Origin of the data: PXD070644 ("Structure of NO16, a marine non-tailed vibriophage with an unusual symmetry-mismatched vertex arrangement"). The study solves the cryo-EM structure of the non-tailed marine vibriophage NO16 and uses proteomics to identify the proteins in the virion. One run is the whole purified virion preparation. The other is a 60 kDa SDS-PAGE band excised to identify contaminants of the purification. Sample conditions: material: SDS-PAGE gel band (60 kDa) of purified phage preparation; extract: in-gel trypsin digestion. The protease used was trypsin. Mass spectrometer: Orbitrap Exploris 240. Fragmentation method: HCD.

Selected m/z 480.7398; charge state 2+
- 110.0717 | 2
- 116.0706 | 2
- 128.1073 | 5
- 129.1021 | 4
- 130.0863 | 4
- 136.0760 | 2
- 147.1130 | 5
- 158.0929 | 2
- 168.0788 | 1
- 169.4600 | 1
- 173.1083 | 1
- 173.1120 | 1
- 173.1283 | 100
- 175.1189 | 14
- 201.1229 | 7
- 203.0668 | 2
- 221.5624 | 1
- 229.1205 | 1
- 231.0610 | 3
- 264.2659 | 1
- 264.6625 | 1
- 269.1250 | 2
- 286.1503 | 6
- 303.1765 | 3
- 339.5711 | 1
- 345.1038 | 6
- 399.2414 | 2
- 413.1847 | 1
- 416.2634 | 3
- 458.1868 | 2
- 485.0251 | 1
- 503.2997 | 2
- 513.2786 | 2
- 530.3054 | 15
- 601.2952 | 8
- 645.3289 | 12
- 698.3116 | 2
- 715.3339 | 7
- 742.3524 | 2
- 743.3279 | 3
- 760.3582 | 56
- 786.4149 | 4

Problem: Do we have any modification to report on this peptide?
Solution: None to report.

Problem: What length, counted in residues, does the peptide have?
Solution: Peptide length = 8 residues.

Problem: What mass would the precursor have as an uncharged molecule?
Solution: 959.465 Da, from (m/z − 1.00728) × 2.

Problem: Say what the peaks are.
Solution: [(175.1189, "y1"), (303.1765, "y2"), (416.2634, "y3"), (530.3054, "y4"), (645.3289, "y5"), (760.3582, "y6"), (201.1229, "b2"), (158.0929, "y1-NH3"), (286.1503, "y2-NH3"), (399.2414, "y3-NH3"), (513.2786, "y4-NH3"), (742.3524, "y6-H2O"), (743.3279, "y6-NH3"), (173.1283, "a2"), (203.0668, "int DD-CO"), (231.0610, "int DD"), (345.1038, "int DDN"), (458.1868, "int IDDN")]

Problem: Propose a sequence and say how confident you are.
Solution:
#1 SIDDNLQR (99%)

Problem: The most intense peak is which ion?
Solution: The identity of the m/z 173.1283 peak is a2: the first 2 residues (SI), charge 1+, minus CO.